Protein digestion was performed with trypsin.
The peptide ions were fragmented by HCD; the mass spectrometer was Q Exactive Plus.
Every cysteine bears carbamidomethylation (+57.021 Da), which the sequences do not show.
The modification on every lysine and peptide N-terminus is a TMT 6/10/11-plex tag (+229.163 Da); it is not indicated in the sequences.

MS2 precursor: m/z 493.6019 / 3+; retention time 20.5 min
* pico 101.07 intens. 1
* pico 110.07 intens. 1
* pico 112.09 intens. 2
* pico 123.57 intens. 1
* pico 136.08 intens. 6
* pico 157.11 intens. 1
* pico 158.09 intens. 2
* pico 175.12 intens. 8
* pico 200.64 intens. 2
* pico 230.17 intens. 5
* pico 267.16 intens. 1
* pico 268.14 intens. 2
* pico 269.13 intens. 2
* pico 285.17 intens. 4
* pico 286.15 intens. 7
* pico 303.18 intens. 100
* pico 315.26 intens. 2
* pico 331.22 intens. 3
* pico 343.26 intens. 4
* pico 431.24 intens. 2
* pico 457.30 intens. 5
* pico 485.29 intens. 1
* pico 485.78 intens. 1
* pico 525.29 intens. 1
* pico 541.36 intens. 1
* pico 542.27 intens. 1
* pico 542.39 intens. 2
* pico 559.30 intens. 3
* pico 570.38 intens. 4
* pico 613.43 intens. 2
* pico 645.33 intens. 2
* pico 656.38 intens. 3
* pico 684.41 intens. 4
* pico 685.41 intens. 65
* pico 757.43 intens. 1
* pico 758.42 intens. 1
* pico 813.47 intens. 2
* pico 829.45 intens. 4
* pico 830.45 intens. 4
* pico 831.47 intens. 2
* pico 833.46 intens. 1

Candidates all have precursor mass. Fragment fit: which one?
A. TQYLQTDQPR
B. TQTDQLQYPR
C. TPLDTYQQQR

It is C, TPLDTYQQQR. Number of matched b and y ions: 2 for A, 2 for B and 8 for C.

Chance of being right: 0.90
Peak labels: y(2) = 303.18; y(1) = 175.12; y(2)-17 = 286.15; Imm-Y = 136.08; cleaved tag = 230.17; y(2)-18 = 285.17; y(4) = 559.30; b(4) = 656.38; b(1) = 331.22; y(1)-17 = 158.09; y(3) = 431.24; Imm-R-17 = 112.09; y(1)-18 = 157.11; b(3) = 541.36; b(5) = 757.43; y(4)-17 = 542.27; Imm-Q = 101.07